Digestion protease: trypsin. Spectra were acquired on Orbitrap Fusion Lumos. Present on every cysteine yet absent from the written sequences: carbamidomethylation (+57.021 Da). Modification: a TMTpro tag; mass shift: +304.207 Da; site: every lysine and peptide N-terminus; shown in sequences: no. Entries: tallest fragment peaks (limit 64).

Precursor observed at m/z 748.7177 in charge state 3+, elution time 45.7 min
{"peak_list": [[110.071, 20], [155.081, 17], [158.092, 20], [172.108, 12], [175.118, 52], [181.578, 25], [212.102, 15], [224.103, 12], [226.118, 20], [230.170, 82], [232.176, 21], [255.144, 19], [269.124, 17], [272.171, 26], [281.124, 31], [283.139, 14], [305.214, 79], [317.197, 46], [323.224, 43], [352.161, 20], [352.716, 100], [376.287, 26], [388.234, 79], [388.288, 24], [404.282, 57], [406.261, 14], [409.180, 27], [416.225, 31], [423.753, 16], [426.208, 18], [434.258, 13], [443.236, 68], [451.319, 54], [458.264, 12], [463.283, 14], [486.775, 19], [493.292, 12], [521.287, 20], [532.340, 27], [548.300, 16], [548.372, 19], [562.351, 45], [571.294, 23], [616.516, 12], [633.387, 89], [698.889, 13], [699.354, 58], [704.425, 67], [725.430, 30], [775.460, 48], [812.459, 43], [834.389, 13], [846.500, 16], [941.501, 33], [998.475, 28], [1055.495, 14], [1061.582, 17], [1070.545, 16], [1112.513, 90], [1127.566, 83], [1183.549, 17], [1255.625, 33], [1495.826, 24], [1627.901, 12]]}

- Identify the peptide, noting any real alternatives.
  GTVAAAASGAAGGGGGGAGAGAPGGGR
Confidence in the match: 99%
Other candidates: none

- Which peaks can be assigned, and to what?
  {"175.12": "y1", "443.24": "y5", "571.29": "y7", "699.35": "y9", "998.48": "y14", "1055.50": "y15", "1112.51": "y16", "1183.55": "y17", "463.28": "b2", "562.35": "b3", "633.39": "b4", "704.43": "b5", "775.46": "b6", "846.50": "b7", "1061.58": "b10", "158.09": "y1-NH3", "426.21": "y5-NH3", "212.10": "internal PGG", "226.12": "internal GAP", "269.12": "internal PGGG", "283.14": "internal GAPG", "305.21": "whole tag"}

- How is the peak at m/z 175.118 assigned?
  The ion observed at m/z 175.118 is y1. It represents the last residue (R), charge 1+.

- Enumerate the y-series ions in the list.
  y1, y5, y7, y9, y14, y15, y16 and y17.